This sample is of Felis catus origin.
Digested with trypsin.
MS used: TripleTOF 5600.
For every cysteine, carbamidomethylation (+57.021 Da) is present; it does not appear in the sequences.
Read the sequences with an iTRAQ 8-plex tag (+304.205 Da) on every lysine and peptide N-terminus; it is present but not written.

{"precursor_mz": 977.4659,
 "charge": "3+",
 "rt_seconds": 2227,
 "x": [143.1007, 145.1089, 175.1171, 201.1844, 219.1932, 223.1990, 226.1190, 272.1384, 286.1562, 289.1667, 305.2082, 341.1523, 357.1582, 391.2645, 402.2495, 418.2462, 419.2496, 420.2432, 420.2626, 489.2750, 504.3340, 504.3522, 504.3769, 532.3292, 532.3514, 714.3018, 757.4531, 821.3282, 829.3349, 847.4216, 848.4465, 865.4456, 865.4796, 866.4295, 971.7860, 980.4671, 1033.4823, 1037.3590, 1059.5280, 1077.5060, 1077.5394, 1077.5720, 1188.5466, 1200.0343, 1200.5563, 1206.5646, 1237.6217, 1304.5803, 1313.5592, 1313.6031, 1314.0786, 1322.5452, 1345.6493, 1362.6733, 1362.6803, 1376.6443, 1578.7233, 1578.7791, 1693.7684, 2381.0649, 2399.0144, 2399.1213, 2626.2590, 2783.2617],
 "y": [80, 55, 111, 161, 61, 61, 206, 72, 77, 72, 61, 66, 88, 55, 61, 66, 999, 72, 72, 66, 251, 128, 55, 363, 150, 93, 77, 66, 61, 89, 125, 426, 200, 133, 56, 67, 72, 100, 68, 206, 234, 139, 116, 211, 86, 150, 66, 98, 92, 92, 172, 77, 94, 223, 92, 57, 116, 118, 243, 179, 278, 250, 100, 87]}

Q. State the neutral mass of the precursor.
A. The expression (m/z − 1.00728) × 3 evaluates to 2929.376 Da.

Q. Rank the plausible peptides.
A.
  NIPQMSFDDTDREPDQTFSLNR (prob. 99%)

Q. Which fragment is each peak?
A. {"y1": 175.1171, "y2": 289.1667, "y3": 402.2495, "y4": 489.2750, "y7": 865.4456, "y8": 980.4671, "y9": 1077.5394, "y10": 1206.5646, "y11": 1362.6733, "y13": 1578.7233, "y14": 1693.7684, "y20": 2399.0144, "y20^2": 1200.0343, "b1": 419.2496, "b2": 532.3292, "b4": 757.4531, "b8": 1237.6217, "b15^2": 1033.4823, "y2-17": 272.1384, "y7-18": 847.4216, "y9-18": 1059.5280, "y10-18": 1188.5466, "y11-17": 1345.6493, "y20-18": 2381.0649, "a1": 391.2645, "a2": 504.3522, "precursor-17^3": 971.7860, "int. PQ": 226.1190, "int. PQM": 357.1582, "tag ion": 305.2082}

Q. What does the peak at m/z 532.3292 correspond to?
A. Ion: b2. m/z: 532.3292. Corresponds to the first 2 residues (NI), charge 1+.

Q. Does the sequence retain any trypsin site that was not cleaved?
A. 1 skipped, after R12.

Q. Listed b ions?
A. b1, b2, b4, b8 and b15.